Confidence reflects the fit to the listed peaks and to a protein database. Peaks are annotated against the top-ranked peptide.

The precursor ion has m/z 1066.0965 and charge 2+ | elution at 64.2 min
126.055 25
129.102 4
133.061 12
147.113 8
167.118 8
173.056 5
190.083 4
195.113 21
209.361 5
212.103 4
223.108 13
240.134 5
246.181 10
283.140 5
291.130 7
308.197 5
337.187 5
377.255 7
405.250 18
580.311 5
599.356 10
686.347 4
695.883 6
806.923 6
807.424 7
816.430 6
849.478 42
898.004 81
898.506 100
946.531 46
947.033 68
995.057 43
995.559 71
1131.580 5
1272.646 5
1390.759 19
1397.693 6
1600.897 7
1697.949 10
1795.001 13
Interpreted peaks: y1 = 147.113, y2 = 246.181, y13 = 1390.759, y13^2 = 695.883, y15 = 1600.897, y16 = 1697.949, y16^2 = 849.478, y17 = 1795.001, y17^2 = 898.004, y18^2 = 946.531, y19^2 = 995.057, b3 = 240.134, b4 = 337.187, y1-H2O = 129.102, PP-CO internal = 167.118, PP internal = 195.113, PPI internal = 308.197, PPPI internal = 405.250, PPPPPI internal = 599.356, y17^2 M+1 = 898.506, y18^2 M+1 = 947.033, y19^2 M+1 = 995.559
Match: AAPPPPPIPTYGAALEQTLVK
Confidence in the match: strong, 90%
Mods: none; Theoretical neutral mass: 2130.1725 Da; Error: +2.8 ppm; Intensity explained: 82%; Cleavages seen: 8 of 20; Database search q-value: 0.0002; Protein's organism: Mus musculus; Precursor neutral mass: 2130.178 Da; Stretches of unproven order: P7-I8, P9-L19

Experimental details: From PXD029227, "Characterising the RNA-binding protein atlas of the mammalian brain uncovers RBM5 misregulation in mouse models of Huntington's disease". The material is from Mus musculus. The study develops brain-pCLAP, a UV cross-linking and oligo(dT) pull-down workflow that identifies RNA-binding proteins and their RNA-binding regions in mouse brain. In these runs, one hemisphere of each wild-type mouse brain was UV cross-linked and the other was left un-cross-linked as background control. Four mice were used. Recorded for this sample: material: brain hemisphere dissociated cells; genotype: wild type (R6/2 littermate); treatment: UV cross-linked (254 nm); extract: oligo(dT) pull-down of RNA-bound peptides; method: Q Exactive HF, C18 nanoLC, DDA. Protease used: trypsin. Fragmentation mode: HCD.